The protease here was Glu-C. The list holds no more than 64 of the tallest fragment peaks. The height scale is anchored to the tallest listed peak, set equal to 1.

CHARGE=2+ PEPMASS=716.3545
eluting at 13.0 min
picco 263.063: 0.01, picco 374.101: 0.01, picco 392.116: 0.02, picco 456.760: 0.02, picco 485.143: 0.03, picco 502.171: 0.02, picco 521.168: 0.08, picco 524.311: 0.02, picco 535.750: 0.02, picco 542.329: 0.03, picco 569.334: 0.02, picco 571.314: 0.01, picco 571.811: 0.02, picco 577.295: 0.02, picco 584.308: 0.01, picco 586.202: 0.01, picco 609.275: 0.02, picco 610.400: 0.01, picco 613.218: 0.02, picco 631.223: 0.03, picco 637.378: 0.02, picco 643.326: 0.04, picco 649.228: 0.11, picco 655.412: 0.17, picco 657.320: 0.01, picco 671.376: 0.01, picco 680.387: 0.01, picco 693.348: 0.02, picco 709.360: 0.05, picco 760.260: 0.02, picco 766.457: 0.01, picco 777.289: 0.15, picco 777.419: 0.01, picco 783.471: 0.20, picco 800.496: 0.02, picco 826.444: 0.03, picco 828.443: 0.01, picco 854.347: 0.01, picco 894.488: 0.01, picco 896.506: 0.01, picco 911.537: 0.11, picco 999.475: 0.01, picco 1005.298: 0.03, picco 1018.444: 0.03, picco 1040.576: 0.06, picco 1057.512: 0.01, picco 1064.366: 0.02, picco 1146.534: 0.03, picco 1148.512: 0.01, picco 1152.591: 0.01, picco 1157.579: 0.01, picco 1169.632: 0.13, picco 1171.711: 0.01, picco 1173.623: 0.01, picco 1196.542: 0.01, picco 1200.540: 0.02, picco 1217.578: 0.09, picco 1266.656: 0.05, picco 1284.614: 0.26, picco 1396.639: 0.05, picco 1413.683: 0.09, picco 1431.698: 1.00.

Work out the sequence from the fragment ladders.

Since the precursor at m/z 716.3545 has charge 2+, its neutral mass is 1430.694 Da.

Reading the y ions from the C-terminus, with water plus a proton (19.018) as the start:
y ion 521.168: +502.150 = unidentified residues
y ion 649.228: +128.060 = Q
y ion 777.289: +128.061 = Q
y ion 1018.444: +241.155 = a gap consistent with L/I + Q
y ion 1146.534: +128.090 = K
y ion 1217.578: +71.044 = A
Gap from the last y ion to MH+: 214.12 = a gap consistent with L/I + T

b series, reading in from the N-terminus, initial value a proton (1.007):
b ion 542.329: +541.322 = unidentified residues
b ion 655.412: +113.083 = L/I
b ion 783.471: +128.059 = Q
b ion 911.537: +128.066 = Q
b ion 1040.576: +129.039 = E
b ion 1169.632: +129.056 = E
From the end of the b ladder to the whole peptide (MH+, less water): 244.06 = a gap consistent with D + E

b 542.329 plus y 1018.444 differs from the neutral mass plus two protons by 128.06 = Q

What the steps support is <214.12>AKQLQQEE<244.06>; they leave the rest open. Each L may be isoleucine.

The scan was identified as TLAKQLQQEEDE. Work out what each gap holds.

TL accounts for the 214.12 gap (calc. 214.132).
DE accounts for the 244.06 gap (calc. 244.070).
Peptide mass: 1430.689 Da (calculated).

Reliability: 0.99
Peaks accounted for: 1431.698 precursor, 783.471 b7, 655.412 b6, 777.289 y6, 1169.632 b10, 911.537 b8, 649.228 y5, 1217.578 y10, 521.168 y4, 1040.576 b9, 1266.656 b11-H2O, 1018.444 y8, 631.223 y5-H2O, 542.329 b5, 1146.534 y9, 609.275 y10^2+, 1200.540 y10-NH3, 760.260 y6-NH3, 524.311 b5-H2O, 894.488 b8-NH3, 766.457 b7-NH3, 657.320 y11-NH3^2+, 1152.591 b10-NH3